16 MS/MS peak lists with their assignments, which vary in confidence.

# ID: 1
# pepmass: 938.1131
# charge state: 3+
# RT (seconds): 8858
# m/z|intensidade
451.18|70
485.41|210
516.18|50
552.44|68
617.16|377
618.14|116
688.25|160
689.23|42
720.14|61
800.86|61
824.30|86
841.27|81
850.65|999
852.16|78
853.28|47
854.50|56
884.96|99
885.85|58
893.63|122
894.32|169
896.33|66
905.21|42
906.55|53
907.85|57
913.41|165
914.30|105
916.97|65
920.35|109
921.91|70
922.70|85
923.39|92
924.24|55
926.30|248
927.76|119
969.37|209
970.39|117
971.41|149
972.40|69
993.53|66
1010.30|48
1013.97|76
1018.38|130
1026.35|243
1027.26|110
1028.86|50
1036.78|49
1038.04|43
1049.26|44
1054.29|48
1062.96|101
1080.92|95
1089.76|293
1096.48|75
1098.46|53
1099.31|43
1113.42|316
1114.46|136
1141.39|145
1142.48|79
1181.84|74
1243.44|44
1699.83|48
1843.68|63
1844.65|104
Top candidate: [TMTpro]-N[Deamidated]VM[Oxidation]SAFGLTDDQVSGPPSAPTEDR (prob. 85%)
Peak annotations: 617.16: y5, 688.25: y6, 969.37: y9, 485.41: y9 2+, 1026.35: y10, 1113.42: y11, 824.30: b5, 971.41: b6, 1141.39: b8, 800.86: b12 2+, 1699.83: b13, 850.65: b13 2+, 894.32: b14 2+, 1843.68: b15, 922.70: b15 2+, 1062.96: b18 2+, 1098.46: b19 2+, 1096.48: y11-NH3, 841.27: b13-H2O 2+, 884.96: b14-H2O 2+, 913.41: b15-H2O 2+, 618.14: y5 M+1, 689.23: y6 M+1, 970.39: y9 M+1, 972.40: b6 M+1, 1027.26: y10 M+1, 1114.46: y11 M+1, 1142.48: b8 M+1

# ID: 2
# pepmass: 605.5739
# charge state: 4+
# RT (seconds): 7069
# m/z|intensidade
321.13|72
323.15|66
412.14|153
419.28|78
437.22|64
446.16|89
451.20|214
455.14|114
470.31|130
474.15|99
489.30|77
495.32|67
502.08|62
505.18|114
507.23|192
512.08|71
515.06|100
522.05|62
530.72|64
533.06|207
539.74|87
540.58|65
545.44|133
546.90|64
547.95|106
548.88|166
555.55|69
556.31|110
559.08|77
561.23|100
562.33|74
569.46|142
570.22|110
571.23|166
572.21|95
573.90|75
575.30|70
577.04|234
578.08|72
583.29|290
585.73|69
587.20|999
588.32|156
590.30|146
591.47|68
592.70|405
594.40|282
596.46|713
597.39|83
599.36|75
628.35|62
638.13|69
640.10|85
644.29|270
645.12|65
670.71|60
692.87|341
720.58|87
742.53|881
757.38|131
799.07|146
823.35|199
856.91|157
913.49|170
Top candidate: no confident match

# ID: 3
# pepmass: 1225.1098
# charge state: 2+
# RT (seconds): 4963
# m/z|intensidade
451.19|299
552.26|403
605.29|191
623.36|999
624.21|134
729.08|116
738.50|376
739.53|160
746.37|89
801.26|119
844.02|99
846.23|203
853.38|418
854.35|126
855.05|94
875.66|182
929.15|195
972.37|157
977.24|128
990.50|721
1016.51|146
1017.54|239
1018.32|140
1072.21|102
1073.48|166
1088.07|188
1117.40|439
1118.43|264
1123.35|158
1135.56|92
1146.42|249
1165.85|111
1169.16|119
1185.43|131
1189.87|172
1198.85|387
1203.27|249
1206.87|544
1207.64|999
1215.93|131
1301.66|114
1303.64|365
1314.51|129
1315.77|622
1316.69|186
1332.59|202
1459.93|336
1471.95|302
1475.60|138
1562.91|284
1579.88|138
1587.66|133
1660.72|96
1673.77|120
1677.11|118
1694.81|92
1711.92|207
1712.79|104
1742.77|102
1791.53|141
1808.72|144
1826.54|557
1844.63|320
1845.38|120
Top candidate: [TMTpro]-ANDNGVDGVWTYDDATK[TMTpro] (prob. 99%)
Peak annotations: 451.19: y1, 552.26: y2, 623.36: y3, 738.50: y4, 853.38: y5, 1016.51: y6, 1117.40: y7, 1303.64: y8, 1459.93: y10, 1673.77: y12, 1844.63: y14, 605.29: b3, 990.50: b7, 1146.42: b9, 1332.59: b10, 1711.92: b13, 1826.54: b14, 972.37: b7-H2O, 1314.51: b10-H2O, 1694.81: b13-NH3, 1808.72: b14-H2O, 1215.93: precursor-H2O 2+, 624.21: y3 M+1, 739.53: y4 M+1, 854.35: y5 M+1, 1118.43: y7 M+1, 1712.79: b13 M+1

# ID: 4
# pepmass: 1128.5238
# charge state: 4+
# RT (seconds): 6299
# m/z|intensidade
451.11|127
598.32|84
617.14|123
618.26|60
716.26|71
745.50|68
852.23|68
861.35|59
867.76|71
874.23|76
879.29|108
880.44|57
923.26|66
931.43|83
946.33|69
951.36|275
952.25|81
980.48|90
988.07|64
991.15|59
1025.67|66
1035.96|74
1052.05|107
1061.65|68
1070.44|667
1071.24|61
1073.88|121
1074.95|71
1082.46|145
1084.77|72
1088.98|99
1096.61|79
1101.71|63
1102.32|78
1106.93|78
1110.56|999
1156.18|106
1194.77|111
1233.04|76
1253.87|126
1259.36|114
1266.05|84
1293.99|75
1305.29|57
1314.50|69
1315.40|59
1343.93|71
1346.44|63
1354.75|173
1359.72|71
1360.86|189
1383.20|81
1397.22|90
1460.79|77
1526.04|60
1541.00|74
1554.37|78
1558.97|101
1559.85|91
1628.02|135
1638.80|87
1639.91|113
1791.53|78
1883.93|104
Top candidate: DYGPRPDADSESDNSDNNTIFVQGLGEGVSTDQVGEFFK[TMTpro] (prob. 90%)
Peak annotations: 451.11: y1, 598.32: y2, 745.50: y3, 931.43: y5, 861.35: b16 2+, 1082.46: b20 2+, 1156.18: b21 2+, 1354.75: b25 2+, 1383.20: b26 2+, 1883.93: b36 2+, 1073.88: b20-NH3 2+ or b20-H2O 2+

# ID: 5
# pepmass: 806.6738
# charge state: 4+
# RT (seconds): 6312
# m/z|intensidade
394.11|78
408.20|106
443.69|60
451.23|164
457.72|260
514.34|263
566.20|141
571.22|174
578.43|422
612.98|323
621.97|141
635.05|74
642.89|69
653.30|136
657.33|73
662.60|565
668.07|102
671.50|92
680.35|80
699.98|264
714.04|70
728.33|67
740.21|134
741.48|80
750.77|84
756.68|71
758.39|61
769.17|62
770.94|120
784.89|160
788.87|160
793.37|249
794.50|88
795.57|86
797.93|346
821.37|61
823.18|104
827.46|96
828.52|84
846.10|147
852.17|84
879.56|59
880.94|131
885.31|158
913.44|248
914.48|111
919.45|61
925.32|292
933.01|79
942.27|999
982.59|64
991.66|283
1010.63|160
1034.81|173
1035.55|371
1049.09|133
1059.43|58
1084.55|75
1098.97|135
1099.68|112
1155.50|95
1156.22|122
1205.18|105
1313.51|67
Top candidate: no peptide assigned

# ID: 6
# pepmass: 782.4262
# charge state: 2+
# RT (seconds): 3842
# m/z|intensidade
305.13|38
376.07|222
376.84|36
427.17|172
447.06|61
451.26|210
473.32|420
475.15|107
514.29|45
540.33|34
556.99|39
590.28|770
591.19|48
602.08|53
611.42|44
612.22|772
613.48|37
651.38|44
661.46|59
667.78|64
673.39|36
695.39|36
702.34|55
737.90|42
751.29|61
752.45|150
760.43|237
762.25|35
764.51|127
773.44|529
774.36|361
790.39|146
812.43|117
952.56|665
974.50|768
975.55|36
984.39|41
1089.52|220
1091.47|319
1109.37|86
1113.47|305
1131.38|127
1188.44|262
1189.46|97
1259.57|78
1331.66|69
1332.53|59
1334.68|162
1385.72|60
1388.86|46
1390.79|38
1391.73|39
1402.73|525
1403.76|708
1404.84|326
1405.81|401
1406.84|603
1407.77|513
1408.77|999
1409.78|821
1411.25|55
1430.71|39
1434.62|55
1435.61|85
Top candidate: unknown

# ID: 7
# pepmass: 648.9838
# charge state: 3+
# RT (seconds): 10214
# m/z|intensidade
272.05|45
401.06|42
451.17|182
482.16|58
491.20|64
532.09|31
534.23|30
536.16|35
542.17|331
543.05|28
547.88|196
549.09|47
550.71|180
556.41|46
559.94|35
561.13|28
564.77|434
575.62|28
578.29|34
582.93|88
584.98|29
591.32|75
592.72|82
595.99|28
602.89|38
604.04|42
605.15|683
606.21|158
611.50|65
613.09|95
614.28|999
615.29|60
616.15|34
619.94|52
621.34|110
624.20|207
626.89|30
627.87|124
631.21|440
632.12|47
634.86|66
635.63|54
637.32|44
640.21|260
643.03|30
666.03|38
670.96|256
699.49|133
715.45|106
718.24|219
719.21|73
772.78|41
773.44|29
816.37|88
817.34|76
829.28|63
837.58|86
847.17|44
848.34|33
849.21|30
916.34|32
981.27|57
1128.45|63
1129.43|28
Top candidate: [+304.2071]-ISDEECFVLGM[+15.9949]EPR (prob. 90%)
Peak annotations: 272.05: y2, 401.06: y3, 547.88: y4, 605.15: y5, 718.24: y6, 534.23: y9 2+, 981.27: b6, 1128.45: b7, 564.77: b7 2+, 614.28: b8 2+, 670.96: b9 2+, 699.49: b10 2+, 772.78: b11 2+, 837.58: b12 2+, 606.21: y5 M+1, 719.21: y6 M+1, 1129.43: b7 M+1

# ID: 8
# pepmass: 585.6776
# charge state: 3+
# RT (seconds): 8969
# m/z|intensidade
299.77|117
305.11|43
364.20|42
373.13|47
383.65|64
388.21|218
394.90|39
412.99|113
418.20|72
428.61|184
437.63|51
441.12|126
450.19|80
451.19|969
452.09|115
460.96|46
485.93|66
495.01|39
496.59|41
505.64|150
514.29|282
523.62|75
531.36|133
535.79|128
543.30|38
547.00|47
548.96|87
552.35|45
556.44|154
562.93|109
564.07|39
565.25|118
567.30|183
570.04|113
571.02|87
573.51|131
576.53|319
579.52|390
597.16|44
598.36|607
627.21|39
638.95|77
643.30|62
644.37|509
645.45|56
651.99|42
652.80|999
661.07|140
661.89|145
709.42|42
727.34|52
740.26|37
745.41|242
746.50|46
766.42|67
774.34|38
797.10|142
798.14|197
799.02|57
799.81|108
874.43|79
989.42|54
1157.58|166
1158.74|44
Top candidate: [TMTpro]-IIITEDGE[Dehydrated]FK[TMTpro] (prob. 85%)
Peak annotations: 451.19: y1, 598.36: y2, 299.77: y2 2+, 709.42: y3, 766.42: y4, 383.65: y4 2+, 441.12: y5 2+, 505.64: y6 2+, 556.44: y7 2+, 418.20: b1, 531.36: b2, 644.37: b3, 745.41: b4, 874.43: b5, 437.63: b5 2+, 989.42: b6, 1157.58: b8, 652.80: b9 2+, 727.34: b4-H2O, 452.09: y1 M+1, 645.45: b3 M+1, 746.50: b4 M+1, 1158.74: b8 M+1

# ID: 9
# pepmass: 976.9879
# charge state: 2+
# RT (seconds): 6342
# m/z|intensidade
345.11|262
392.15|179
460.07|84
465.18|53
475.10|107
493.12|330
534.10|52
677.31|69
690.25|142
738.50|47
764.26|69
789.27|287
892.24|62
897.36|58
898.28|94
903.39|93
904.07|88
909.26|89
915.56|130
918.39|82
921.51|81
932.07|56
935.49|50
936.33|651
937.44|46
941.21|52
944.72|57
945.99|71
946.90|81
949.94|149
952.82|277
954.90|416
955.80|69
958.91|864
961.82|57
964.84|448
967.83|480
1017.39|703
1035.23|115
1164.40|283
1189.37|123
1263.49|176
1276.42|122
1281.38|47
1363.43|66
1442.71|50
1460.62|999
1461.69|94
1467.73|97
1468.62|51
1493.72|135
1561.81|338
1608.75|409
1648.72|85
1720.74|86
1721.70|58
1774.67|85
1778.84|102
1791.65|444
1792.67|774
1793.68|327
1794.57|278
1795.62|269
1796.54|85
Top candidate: [TMTpro]-STPSSGDVQ[Deamidated]VTEDAVR (prob. 99%)
Peak annotations: 345.11: y3, 460.07: y4, 690.25: y6, 789.27: y7, 1017.39: y9, 1189.37: y11, 1276.42: y12, 1363.43: y13, 1460.62: y14, 1561.81: y15, 392.15: b1, 493.12: b2, 677.31: b4, 764.26: b5, 936.33: b7, 1164.40: b9, 1263.49: b10, 1493.72: b12, 1608.75: b13, 1778.84: b15, 1442.71: y14-H2O, 475.10: b2-H2O, 465.18: a2, 918.39: y8 or b7-H2O, 967.83: precursor-H2O 2+, 937.44: b7 M+1, 1461.69: y14 M+1

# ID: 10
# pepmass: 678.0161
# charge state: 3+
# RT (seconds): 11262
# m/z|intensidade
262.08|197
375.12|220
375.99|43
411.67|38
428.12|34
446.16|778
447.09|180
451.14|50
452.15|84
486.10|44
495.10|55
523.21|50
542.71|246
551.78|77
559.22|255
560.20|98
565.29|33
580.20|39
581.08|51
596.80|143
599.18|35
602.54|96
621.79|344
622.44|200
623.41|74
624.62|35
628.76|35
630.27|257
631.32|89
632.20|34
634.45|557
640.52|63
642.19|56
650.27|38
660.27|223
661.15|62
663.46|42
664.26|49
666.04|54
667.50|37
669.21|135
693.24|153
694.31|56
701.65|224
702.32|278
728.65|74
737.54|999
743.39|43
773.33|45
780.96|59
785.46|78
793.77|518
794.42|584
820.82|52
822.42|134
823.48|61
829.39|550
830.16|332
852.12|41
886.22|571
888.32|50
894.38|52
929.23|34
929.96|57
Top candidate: [+304.2071]-FAVAESDC[+47.9847]NLAIALSR (prob. 35%)
Peak annotations: 262.08: y2, 375.12: y3, 446.16: y4, 559.22: y5, 630.27: y6, 743.39: y7, 452.15: b1, 523.21: b2, 622.44: b3, 693.24: b4, 822.42: b5, 702.32: b10 2+, 737.54: b11 2+, 793.77: b12 2+, 829.39: b13 2+, 886.22: b14 2+, 428.12: y4-H2O, 596.80: y11-H2O 2+, 375.99: y3 M+1, 447.09: y4 M+1, 560.20: y5 M+1, 623.41: b3 M+1, 631.32: y6 M+1, 694.31: b4 M+1, 823.48: b5 M+1

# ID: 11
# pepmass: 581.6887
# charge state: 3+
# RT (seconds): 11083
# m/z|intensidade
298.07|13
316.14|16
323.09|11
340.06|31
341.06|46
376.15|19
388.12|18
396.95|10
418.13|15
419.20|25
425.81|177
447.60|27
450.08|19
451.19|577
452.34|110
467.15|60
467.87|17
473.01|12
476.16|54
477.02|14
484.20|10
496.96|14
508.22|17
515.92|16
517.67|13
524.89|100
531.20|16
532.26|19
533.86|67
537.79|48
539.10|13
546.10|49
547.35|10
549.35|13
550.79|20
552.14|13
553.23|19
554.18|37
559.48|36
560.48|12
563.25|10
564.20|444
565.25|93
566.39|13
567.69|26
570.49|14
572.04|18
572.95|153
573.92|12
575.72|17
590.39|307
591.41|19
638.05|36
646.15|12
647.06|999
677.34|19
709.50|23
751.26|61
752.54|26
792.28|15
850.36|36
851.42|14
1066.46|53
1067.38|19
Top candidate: [TMTpro]-FEGIVTDLIK[TMTpro] (prob. 99%)
Peak annotations: 451.19: y1, 564.20: y2, 751.26: b4, 850.36: b5, 425.81: b5 2+, 476.16: b6 2+, 1066.46: b7, 533.86: b7 2+, 590.39: b8 2+, 647.06: b9 2+, 572.95: y8-H2O 2+, 467.15: b6-H2O 2+, 524.89: b7-H2O 2+, 452.34: y1 M+1, 565.25: y2 M+1, 851.42: b5 M+1, 1067.38: b7 M+1

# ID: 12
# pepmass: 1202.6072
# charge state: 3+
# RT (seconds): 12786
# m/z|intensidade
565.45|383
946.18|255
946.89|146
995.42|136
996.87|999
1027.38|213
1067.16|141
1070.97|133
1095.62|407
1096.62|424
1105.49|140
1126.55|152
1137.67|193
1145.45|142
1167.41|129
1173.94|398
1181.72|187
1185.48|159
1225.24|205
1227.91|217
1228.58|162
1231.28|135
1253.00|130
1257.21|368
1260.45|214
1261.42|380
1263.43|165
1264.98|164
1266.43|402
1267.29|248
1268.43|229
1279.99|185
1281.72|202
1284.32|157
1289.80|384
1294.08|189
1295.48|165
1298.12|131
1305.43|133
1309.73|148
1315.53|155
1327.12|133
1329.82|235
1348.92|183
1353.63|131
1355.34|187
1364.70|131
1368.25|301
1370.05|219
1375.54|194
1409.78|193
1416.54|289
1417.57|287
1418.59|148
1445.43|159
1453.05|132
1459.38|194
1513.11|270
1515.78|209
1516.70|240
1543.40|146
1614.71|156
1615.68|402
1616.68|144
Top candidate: [+304.2071]-DFEQEC[+47.9847]GVGVVVTPEQIEEAVESTINK[+304.2071] (prob. 35%)
Peak annotations: 565.45: y2, 995.42: y6, 946.18: y14 2+, 996.87: y15 2+, 1095.62: y17 2+, 1145.45: y18 2+, 1173.94: y19 2+, 1327.12: y22 2+, 1260.45: b8, 1416.54: b10, 1515.78: b11, 1614.71: b12, 1417.57: b10 M+1, 1516.70: b11 M+1

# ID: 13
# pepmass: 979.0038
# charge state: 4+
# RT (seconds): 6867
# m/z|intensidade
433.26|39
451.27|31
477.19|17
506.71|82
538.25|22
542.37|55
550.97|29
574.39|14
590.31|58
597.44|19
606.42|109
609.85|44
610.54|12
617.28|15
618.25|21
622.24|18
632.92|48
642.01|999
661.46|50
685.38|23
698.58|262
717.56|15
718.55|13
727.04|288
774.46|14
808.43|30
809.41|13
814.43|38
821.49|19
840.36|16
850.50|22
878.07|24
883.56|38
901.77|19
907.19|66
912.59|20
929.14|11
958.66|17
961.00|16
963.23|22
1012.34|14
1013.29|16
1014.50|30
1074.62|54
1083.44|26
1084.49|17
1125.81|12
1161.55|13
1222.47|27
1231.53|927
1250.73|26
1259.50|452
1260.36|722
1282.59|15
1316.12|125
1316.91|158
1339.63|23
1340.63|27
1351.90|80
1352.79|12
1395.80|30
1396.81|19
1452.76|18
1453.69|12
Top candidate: [TMTpro]-TAIAM[Dioxidation]GMAQALGPDTPFTAIAGSEIFSLEM[Oxidation]SK[TMTpro] (prob. 45%); else [TMTpro]-TAIAMGM[Dioxidation]AQALGPDTPFTAIAGSEIFSLEM[Oxidation]SK[TMTpro] (prob. 40%)
Peak annotations (best match): 451.27: y1, 538.25: y2, 685.38: y3, 814.43: y4, 1014.50: y6, 1074.62: y17 2+, 1231.53: y20 2+, 1259.50: y21 2+, 1316.12: y22 2+, 1351.90: y23 2+, 590.31: b3, 661.46: b4, 506.71: b7 2+, 1083.44: b8, 606.42: b9 2+, 642.01: b10 2+, 1395.80: b11, 698.58: b11 2+, 727.04: b12 2+, 433.26: y1-H2O, 1250.73: y21-H2O 2+, 1084.49: b8 M+1, 1396.81: b11 M+1

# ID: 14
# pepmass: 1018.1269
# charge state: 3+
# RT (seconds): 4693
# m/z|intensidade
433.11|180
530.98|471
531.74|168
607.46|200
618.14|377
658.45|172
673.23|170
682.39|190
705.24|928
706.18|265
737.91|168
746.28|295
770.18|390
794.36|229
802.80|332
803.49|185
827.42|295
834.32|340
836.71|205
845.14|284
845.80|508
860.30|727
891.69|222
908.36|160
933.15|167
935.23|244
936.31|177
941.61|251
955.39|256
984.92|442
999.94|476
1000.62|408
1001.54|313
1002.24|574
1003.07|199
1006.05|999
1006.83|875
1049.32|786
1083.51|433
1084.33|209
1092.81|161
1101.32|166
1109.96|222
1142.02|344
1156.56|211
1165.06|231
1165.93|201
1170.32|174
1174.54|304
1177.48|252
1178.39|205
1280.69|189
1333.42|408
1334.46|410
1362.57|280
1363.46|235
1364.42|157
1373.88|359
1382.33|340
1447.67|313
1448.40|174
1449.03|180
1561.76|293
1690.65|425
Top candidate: [TMTpro]-QSSYGQQSYNNQGQQNTESSGGQGGR via the M+1 peak (prob. 30%); else [TMTpro]-QSSYGQQSYNNQ[Deamidated]GQQNTESSGGQGGR (prob. 30%); else [TMTpro]-QSSYGQQSYNNQGQ[Deamidated]QNTESSGGQGGR (prob. 10%); else [TMTpro]-QSSYGQQSYNNQGQQ[Deamidated]NTESSGGQGGR (prob. 5%)
Peak annotations (best match): 530.98: y6, 618.14: y7, 705.24: y8, 834.32: y9, 935.23: y10, 1049.32: y11, 1177.48: y12, 1362.57: y14, 746.28: y15 2+, 802.80: y16 2+, 860.30: y17 2+, 941.61: y18 2+, 984.92: y19 2+, 433.11: b1, 607.46: b3, 770.18: b4, 827.42: b5, 955.39: b6, 1083.51: b7, 1170.32: b8, 1333.42: b9, 1447.67: b10, 1561.76: b11, 1002.24: b15 2+, 1109.96: b17 2+, 1382.33: b23 2+, 1165.06: b18-H2O 2+, 1280.69: b21-H2O 2+, 706.18: y8 M+1, 936.31: y10 M+1, 1084.33: b7 M+1, 1178.39: y12 M+1, 1334.46: b9 M+1, 1363.46: y14 M+1

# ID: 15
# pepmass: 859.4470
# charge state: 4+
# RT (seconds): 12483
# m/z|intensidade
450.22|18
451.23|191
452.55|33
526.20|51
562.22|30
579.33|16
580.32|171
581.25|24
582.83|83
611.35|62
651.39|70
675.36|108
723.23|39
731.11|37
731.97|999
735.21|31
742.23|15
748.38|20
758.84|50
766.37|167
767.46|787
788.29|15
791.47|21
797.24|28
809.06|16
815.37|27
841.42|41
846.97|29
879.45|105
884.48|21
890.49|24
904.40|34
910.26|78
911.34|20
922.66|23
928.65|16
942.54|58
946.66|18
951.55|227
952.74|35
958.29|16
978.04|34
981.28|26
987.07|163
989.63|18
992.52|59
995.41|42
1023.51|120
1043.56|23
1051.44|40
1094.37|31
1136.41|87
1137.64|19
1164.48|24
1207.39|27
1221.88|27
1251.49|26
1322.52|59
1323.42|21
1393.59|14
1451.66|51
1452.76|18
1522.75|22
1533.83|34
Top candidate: [+304.2071]-GVSENIM[+15.9949]LGQLAPAGTGC[+47.9847]FDLLLDAEK[+304.2071] (prob. 30%)
Peak annotations: 451.23: y1, 580.32: y2, 651.39: y3, 766.37: y4, 879.45: y5, 992.52: y6, 951.55: y15 2+, 987.07: y16 2+, 1043.56: y17 2+, 1136.41: y19 2+, 791.47: b5, 904.40: b6, 1051.44: b7, 1164.48: b8, 582.83: b8 2+, 731.97: b11 2+, 1533.83: b12, 767.46: b12 2+, 562.22: y2-H2O, 748.38: y4-H2O, 1023.51: a7, 675.36: b10 2+ or y9-H2O 2+, 581.25: y2 M+1

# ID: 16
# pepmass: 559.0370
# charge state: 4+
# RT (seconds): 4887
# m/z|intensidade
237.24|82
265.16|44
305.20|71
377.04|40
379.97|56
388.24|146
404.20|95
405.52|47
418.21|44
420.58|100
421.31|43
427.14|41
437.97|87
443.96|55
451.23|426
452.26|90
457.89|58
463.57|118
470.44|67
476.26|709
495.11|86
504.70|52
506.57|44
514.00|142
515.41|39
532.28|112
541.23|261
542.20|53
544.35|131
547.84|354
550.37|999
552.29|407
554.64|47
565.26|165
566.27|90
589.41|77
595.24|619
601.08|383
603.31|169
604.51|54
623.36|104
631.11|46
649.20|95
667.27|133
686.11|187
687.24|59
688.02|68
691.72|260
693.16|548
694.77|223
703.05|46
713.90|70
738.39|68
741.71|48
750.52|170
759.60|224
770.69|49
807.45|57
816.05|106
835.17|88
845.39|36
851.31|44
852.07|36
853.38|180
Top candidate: [TMTpro]-VQALEEANNDLENK[TMTpro] + a calcium ion in place of two protons (+37.947 Da) (site open) (prob. 90%)
Peak annotations: 451.23: y1, 565.26: y2, 807.45: y4, 595.24: y7 2+, 694.77: y9 2+, 759.60: y10 2+, 816.05: y11 2+, 851.31: y12 2+, 404.20: b1, 532.28: b2, 603.31: b3, 845.39: b5, 713.90: b10 2+, 835.17: b12 2+, 452.26: y1 M+1, 604.51: b3 M+1

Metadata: This sample is of Mus musculus origin. Sample details: strain: E14 embryonic stem cells, DPY30-mAID; material: cells; extract: immunoprecipitate; mixed conditions: vehicle (DMSO) 0 h and auxin 8 h; anti-RNA polymerase II and IgG control pull-downs. For digestion, trypsin was used. The fragmentation method was CID, and the measurements were made on Orbitrap Fusion Lumos. The fragment scans are low resolution (about ±0.5 m/z).